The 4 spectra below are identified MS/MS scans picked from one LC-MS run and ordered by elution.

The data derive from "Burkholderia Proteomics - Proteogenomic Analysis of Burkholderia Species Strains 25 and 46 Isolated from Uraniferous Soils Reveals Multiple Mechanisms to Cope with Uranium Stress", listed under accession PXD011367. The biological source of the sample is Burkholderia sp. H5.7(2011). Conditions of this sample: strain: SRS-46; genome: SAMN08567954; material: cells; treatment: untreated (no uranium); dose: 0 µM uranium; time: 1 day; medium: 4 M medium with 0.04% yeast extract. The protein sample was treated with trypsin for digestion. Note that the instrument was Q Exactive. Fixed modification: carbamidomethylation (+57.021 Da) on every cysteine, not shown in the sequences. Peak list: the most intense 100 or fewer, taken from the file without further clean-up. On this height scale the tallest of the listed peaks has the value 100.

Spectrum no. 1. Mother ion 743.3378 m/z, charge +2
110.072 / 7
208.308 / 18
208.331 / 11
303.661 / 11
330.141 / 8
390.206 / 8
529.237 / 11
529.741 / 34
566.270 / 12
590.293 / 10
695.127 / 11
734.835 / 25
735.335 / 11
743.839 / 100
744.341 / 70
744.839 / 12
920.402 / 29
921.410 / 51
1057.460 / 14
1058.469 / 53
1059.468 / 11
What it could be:
  GGSQVHSQDAESQR [90%]
Explained peaks: {"390.21": "y3", "590.29": "y5", "920.40": "y8", "1057.46": "y9", "529.24": "y9 2+", "330.14": "b4", "566.27": "b6", "734.84": "parent-NH3 2+", "110.07": "H immonium", "735.34": "parent-NH3 2+ isotope"}

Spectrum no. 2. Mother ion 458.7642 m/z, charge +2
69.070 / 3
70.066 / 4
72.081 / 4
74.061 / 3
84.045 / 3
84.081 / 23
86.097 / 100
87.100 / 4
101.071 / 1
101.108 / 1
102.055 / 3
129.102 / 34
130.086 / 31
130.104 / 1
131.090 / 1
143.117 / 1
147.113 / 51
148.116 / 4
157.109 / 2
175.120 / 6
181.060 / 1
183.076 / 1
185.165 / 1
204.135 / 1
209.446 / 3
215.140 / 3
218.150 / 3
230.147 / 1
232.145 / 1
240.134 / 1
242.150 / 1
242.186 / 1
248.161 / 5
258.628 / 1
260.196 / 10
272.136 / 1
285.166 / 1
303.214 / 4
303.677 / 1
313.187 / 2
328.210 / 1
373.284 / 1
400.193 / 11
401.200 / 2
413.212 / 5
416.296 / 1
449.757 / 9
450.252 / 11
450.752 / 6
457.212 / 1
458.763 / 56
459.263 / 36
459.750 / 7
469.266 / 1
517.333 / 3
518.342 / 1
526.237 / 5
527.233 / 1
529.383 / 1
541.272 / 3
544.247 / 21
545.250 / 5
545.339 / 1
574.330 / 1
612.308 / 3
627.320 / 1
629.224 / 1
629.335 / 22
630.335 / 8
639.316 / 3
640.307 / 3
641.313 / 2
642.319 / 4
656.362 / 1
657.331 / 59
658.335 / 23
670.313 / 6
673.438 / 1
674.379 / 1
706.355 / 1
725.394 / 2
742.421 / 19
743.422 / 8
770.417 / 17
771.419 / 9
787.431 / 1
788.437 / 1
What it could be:
  RQDGSLIK [98%]
Explained peaks: {"147.11": "y1", "260.20": "y2", "373.28": "y3", "517.33": "y5", "285.17": "b2", "400.19": "b3", "544.25": "b5", "657.33": "b6", "770.42": "b7", "129.10": "y1-H2O", "130.09": "y1-NH3", "242.19": "y2-H2O", "526.24": "b5-H2O", "639.32": "b6-H2O", "640.31": "b6-NH3", "629.34": "a6", "742.42": "a7", "449.76": "parent-H2O 2+", "450.25": "parent-NH3 2+", "458.76": "parent 2+", "84.05": "Q-NH3 immonium", "84.08": "K-NH3 immonium", "86.10": "L/I immonium", "101.07": "Q immonium", "101.11": "K immonium", "87.10": "L/I immonium isotope", "130.10": "y1-H2O isotope", "131.09": "y1-NH3 isotope", "148.12": "y1 isotope", "401.20": "b3 isotope", "450.75": "parent-NH3 2+ isotope", "459.26": "parent 2+ isotope", "545.25": "b5 isotope", "630.34": "a6 isotope", "641.31": "b6-NH3 isotope", "658.34": "b6 isotope", "743.42": "a7 isotope", "771.42": "b7 isotope"}

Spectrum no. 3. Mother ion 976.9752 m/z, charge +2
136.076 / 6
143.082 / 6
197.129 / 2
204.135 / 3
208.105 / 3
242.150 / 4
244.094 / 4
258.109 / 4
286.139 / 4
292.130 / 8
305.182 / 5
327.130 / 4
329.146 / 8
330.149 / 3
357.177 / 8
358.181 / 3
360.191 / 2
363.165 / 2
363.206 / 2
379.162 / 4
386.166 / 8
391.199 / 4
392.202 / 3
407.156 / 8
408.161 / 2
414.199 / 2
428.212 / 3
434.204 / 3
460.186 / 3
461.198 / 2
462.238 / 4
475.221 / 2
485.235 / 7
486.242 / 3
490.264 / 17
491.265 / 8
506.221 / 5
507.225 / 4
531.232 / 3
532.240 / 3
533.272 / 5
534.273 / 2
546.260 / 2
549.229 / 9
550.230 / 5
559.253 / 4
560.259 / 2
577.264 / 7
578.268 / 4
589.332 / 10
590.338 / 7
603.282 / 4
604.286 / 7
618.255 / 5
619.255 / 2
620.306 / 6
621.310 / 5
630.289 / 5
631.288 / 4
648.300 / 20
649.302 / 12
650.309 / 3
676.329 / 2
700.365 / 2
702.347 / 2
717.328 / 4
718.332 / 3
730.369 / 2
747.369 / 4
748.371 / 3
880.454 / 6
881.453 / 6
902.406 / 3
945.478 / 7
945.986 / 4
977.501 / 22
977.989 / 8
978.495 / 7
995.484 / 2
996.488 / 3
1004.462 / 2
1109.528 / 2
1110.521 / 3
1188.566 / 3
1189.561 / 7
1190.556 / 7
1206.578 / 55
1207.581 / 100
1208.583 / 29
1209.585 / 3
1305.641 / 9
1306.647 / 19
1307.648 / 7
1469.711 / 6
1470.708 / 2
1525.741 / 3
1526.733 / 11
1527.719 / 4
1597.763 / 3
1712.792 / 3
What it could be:
  AAVDAGYVPNDYQVGQTGK [99%]
Explained peaks: {"204.14": "y2", "305.18": "y3", "490.26": "y5", "589.33": "y6", "880.45": "y8", "995.48": "y9", "1109.53": "y10", "1206.58": "y11", "1305.64": "y12", "1525.74": "y14", "143.08": "b2", "242.15": "b3", "357.18": "b4", "428.21": "b5", "485.24": "b6", "648.30": "b7", "747.37": "b8", "700.37": "y7-NH3", "546.26": "y10-H2O 2+", "1188.57": "y11-H2O", "1189.56": "y11-NH3", "630.29": "b7-H2O", "620.31": "a7", "244.09": "internal DAG", "286.14": "internal AVD", "292.13": "internal AGY", "327.13": "internal PND", "360.19": "internal YVP", "391.20": "internal YQV", "407.16": "internal DYQ", "618.26": "internal PNDYQ", "136.08": "Y immonium", "358.18": "b4 isotope", "408.16": "internal DYQ isotope", "486.24": "b6 isotope", "491.27": "y5 isotope", "590.34": "y6 isotope", "619.26": "internal PNDYQ isotope", "621.31": "a7 isotope", "631.29": "b7-H2O isotope", "649.30": "b7 isotope", "650.31": "b7 2nd isotope", "748.37": "b8 isotope", "881.45": "y8 isotope", "996.49": "y9 isotope", "1190.56": "y11-NH3 isotope"}

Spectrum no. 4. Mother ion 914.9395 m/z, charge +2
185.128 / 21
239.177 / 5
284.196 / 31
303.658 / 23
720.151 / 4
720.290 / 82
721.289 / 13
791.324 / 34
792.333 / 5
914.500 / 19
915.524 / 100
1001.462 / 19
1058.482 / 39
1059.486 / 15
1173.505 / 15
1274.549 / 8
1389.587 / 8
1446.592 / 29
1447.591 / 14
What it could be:
  LAVVGDTDGPIAPCGACR [99%]
Explained peaks: {"720.29": "y6", "791.32": "y7", "1001.46": "y9", "1058.48": "y10", "1173.51": "y11", "1274.55": "y12", "1389.59": "y13", "1446.59": "y14", "185.13": "b2", "284.20": "b3", "721.29": "y6 isotope", "792.33": "y7 isotope", "1059.49": "y10 isotope", "1447.59": "y14 isotope"}